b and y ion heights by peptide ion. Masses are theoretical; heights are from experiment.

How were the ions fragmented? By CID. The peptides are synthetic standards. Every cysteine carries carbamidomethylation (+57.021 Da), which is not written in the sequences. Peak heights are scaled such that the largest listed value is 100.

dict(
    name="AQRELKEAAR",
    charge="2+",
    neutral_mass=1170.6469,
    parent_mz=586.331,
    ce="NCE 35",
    mz=[175.119, 200.103, 246.156, 299.669, 317.193, 356.204, 428.238, 446.236, 463.756, 485.247, 486.783, 499.275, 550.812, 574.331, 598.331, 687.415, 726.426, 816.457, 855.468, 926.505, 997.543],
    RelativeIntensity=[35, 11, 7, 3, 100, 31, 13, 29, 4, 89, 55, 8, 39, 15, 17, 29, 25, 49, 53, 8, 53],
    label=["y1", "b2", "y2", "b5++", "y3", "b3", "b7++", "y4", "b8++", "b4", "y8++", "b9++", "y9++", "y5", "b5", "y6", "b6", "y7", "b7", "b8", "b9"]
)

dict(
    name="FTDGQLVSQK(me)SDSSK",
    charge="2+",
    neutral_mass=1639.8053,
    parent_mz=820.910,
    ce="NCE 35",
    mz=[321.177, 364.150, 421.172, 436.204, 490.256, 523.236, 546.798, 549.230, 559.796, 603.312, 610.828, 639.338, 660.825, 662.314, 665.346, 696.852, 704.341, 747.857, 761.383, 793.405, 880.437, 976.473, 979.505, 1092.589, 1118.584, 1205.616, 1220.648, 1277.670, 1320.643, 1392.697, 1407.675, 1494.707],
    RelativeIntensity=[13, 1, 1, 3, 1, 7, 3, 3, 2, 2, 1, 100, 1, 4, 6, 20, 1, 8, 7, 7, 53, 1, 28, 20, 2, 3, 1, 3, 27, 3, 3, 3],
    label=["y3", "b3", "b4", "y4", "y9++", "y5", "y10++", "b5", "b10++", "b11++", "y11++", "y12++", "b12++", "b6", "y6", "y13++", "b13++", "b14++", "b7", "y7", "y8", "b9", "y9", "y10", "b10", "b11", "y11", "y12", "b12", "y13", "b13", "b14"]
)

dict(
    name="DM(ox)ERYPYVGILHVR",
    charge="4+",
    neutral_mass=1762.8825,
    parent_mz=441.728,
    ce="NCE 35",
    mz=[175.119, 206.127, 213.143, 263.070, 265.173, 274.187, 319.211, 347.722, 351.878, 356.142, 392.112, 397.256, 404.668, 406.233, 411.246, 458.266, 478.787, 486.200, 497.575, 501.281, 524.330, 527.314, 530.598, 535.734, 548.213, 550.292, 564.245, 608.846, 620.787, 637.414, 677.329, 694.436, 711.277, 793.504, 971.393],
    RelativeIntensity=[3, 3, 1, 10, 2, 6, 3, 25, 69, 12, 3, 57, 7, 14, 15, 16, 27, 8, 3, 100, 11, 39, 4, 4, 12, 5, 3, 4, 3, 1, 1, 9, 15, 3, 1],
    label=["y1", "y3++", "y5+++", "b2", "y7+++", "y2", "y5++", "y6++", "y9+++", "b5++", "b3", "y7++", "b6++", "y10+++", "y3", "y11+++", "y8++", "b7++", "b12+++", "y12+++", "y4", "y9++", "b13+++", "b8++", "b4", "y13+++", "b9++", "y10++", "b10++", "y5", "b11++", "y6", "b5", "y7", "b7"]
)

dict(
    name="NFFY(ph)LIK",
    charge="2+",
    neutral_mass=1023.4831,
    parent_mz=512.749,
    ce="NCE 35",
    mz=[147.113, 260.197, 262.119, 373.281, 382.193, 409.187, 455.727, 616.311, 652.217, 763.379, 765.301, 878.385, 910.447],
    RelativeIntensity=[3, 8, 21, 7, 6, 22, 57, 49, 5, 100, 12, 18, 3],
    label=["y1", "y2", "b2", "y3", "y5++", "b3", "y6++", "y4", "b4", "y5", "b5", "b6", "y6"]
)

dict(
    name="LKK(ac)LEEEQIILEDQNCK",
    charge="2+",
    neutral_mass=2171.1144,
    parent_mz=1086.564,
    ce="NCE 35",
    mz=[307.143, 412.292, 421.186, 520.785, 525.376, 549.245, 630.816, 654.419, 664.272, 695.338, 754.932, 759.859, 783.461, 793.315, 824.380, 880.922, 906.399, 912.504, 1013.512, 1019.483, 1030.022, 1040.562, 1132.567, 1153.646, 1260.625, 1266.730, 1379.814, 1389.668, 1508.857, 1518.710, 1623.884, 1647.753, 1751.943, 1760.837, 1865.985, 1930.943],
    RelativeIntensity=[1, 7, 5, 1, 7, 14, 2, 13, 40, 2, 3, 1, 11, 50, 1, 3, 100, 24, 7, 67, 9, 21, 25, 43, 19, 65, 37, 16, 29, 19, 21, 14, 4, 12, 3, 3],
    label=["y2", "b3", "y3", "b8++", "b4", "y4", "y10++", "b5", "y5", "y11++", "b12++", "y12++", "b6", "y6", "y13++", "y14++", "y7", "b7", "b16++", "y8", "y16++", "b8", "y9", "b9", "y10", "b10", "b11", "y11", "b12", "y12", "b13", "y13", "b14", "y14", "b15", "y15"]
)